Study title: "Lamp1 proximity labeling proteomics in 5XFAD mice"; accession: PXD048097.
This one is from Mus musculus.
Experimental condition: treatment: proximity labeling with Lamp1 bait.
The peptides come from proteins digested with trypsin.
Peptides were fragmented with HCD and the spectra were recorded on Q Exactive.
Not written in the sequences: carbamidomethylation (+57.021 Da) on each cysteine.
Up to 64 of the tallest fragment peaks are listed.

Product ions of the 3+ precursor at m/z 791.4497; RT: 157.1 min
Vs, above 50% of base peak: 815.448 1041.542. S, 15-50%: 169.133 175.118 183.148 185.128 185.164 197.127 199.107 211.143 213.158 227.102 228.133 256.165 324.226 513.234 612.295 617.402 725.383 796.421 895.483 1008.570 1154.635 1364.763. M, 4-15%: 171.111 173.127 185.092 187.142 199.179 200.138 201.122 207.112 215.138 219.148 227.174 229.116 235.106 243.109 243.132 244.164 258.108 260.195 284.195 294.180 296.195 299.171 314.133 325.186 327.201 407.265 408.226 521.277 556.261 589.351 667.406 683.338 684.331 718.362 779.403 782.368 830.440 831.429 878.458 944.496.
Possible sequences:
  VIAPTNAEVLPILPEPESLELK (confident)
Elemental formula: C109H182N24O34
Calculated mass: 2371.3250 Da
Precursor error: +0.9 ppm
Share of listed intensity explained: 67%
Bonds covered: 11 of 21
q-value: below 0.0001
Protein match: MAP kinase-activating death domain protein (Madd, Q80U28)
Organism: Mus musculus
Observed mass: 2371.327 Da
Order not shown by the fragments: V1-I2, P4-E8, P11-I12, P16-E17, S18-E20, L21-K22
Explained peaks:
mz,ion
1041.542,y9
815.448,y7
183.148,LP-CO internal
211.143,LP internal
227.102,PE internal
895.483,b9
1364.763,y12
1008.570,b10
796.421,b8
185.164,a2
185.128,IA internal
199.107,PT internal
213.158,b2
1154.635,y10
324.226,LPI internal
612.295,PTNAEV internal
779.403,b8-NH3
201.122,SL internal
589.351,y5
556.261,PESLE internal
173.127,SL-CO internal
878.458,b9-NH3
944.496,y8
199.179,IL-CO internal
215.138,LE-CO internal
521.277,y9++
227.174,IL internal
260.195,y2
408.226,y7++
314.133,PES internal
171.111,PT-CO internal
243.132,LE internal
229.116,EV internal
284.195,b3